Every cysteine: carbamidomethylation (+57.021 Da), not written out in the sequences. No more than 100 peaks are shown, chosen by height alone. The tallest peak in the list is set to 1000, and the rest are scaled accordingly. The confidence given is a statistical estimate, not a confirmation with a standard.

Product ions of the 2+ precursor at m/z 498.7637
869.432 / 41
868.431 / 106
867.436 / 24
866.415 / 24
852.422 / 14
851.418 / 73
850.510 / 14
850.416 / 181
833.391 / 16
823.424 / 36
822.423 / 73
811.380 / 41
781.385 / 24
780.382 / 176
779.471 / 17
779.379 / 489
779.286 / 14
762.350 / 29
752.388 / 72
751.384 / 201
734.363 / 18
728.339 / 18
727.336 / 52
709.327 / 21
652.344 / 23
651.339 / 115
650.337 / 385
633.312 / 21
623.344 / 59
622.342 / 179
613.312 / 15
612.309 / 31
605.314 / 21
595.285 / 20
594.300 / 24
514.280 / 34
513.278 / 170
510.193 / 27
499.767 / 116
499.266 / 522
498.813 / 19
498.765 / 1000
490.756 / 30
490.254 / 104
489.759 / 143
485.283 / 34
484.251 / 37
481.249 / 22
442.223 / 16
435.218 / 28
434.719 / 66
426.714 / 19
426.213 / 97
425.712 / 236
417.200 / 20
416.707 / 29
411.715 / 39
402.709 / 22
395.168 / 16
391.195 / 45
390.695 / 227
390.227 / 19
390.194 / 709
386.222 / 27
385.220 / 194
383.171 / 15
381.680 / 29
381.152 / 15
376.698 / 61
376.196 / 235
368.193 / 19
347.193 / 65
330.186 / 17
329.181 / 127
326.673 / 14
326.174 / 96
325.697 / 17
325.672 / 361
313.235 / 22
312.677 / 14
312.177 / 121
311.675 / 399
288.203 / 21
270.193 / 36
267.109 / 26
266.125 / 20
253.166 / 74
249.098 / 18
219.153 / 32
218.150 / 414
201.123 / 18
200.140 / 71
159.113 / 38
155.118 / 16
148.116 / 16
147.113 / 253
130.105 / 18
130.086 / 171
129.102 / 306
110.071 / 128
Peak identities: 147.113: y1, 218.150: y2, 347.193: y3, 484.251: y4, 612.309: y5, 727.336: y6, 442.223: y7++, 270.193: b2, 385.220: b3, 513.278: b4, 650.337: b5, 325.672: b5++, 779.379: b6, 390.194: b6++, 850.416: b7, 425.712: b7++, 129.102: y1-H2O, 130.086: y1-NH3, 200.140: y2-H2O, 201.123: y2-NH3, 329.181: y3-H2O, 594.300: y5-H2O, 595.285: y5-NH3, 709.327: y6-H2O, 866.415: y7-NH3, 253.166: b2-NH3, 368.193: b3-NH3, 633.312: b5-NH3, 762.350: b6-NH3, 381.680: b6-NH3++, 833.391: b7-NH3, 416.707: b7-H2O++, 417.200: b7-NH3++, 485.283: a4, 622.342: a5, 751.384: a6, 822.423: a7, 489.759: parent-H2O++, 490.254: parent-NH3++, 498.765: parent++, 249.098: int. HE-H2O, 266.125: int. QH, 267.109: int. HE, 381.152: int. DQH, 395.168: int. QHE, 510.193: int. DQHE, 110.071: immonium H, 130.105: y1-H2O 13C, 148.116: y1 13C, 219.153: y2 13C, 326.174: b5++ 13C, 326.673: b5++ 13C2, 330.186: y3-H2O 13C, 386.222: b3 13C, 390.695: b6++ 13C, 391.195: b6++ 13C2, 426.213: b7++ 13C, 426.714: b7++ 13C2, 490.756: parent-NH3++ 13C, 499.266: parent++ 13C, 499.767: parent++ 13C2, 514.280: b4 13C, 613.312: y5 13C, 623.344: a5 13C, 651.339: b5 13C, 652.344: b5 13C2, 728.339: y6 13C, 752.388: a6 13C, 780.382: b6 13C, 781.385: b6 13C2, 823.424: a7 13C, 851.418: b7 13C, 852.422: b7 13C2
Match: LRDQHEAK
Assignment confidence: 99%
PTMs: none
Monoisotopic mass: 995.5148 Da
Precursor mass error: -2.0 ppm
Intensity explained: 85%
Backbone bonds with an ion: 7 of 7
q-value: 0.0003
Neutral mass: 995.513 Da

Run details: Peptides were produced with trypsin as the protease. Tandem mass spectra were obtained on Orbitrap Exploris 480 by means of HCD fragmentation.